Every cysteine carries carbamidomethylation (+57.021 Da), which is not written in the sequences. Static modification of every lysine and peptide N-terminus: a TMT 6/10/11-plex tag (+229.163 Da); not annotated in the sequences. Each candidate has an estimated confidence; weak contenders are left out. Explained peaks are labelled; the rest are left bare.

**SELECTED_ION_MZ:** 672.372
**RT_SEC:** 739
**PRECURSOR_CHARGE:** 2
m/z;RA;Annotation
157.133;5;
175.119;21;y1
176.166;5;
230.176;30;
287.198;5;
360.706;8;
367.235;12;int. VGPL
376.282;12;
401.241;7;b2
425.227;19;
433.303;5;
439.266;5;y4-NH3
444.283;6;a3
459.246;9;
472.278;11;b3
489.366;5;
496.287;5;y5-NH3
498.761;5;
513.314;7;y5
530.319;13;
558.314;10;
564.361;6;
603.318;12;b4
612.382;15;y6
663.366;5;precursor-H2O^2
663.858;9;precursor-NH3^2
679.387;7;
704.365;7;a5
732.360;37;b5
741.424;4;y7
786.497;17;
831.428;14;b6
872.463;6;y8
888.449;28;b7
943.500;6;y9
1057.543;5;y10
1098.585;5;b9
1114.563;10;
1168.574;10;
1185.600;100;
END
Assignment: GNAMEVGPLAR
Confidence: near certain
Formula: C54[13C]4H99N16[15N]O17S | Bond coverage: 9 of 10 | Protein: Hydrogenase-1 large chain (hyaB, P0ACD8) | Location: 405-415 | Organism: Escherichia coli | Precursor neutral mass: 1342.729 Da

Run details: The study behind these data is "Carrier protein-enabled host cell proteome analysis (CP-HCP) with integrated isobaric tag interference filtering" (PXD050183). The sample comes from Escherichia coli. Sample details: strain: DH5-alpha; material: cell lysate digest; medium: LB broth. Digestion was done with trypsin. MS instrument: Orbitrap Fusion | fragmentation: HCD.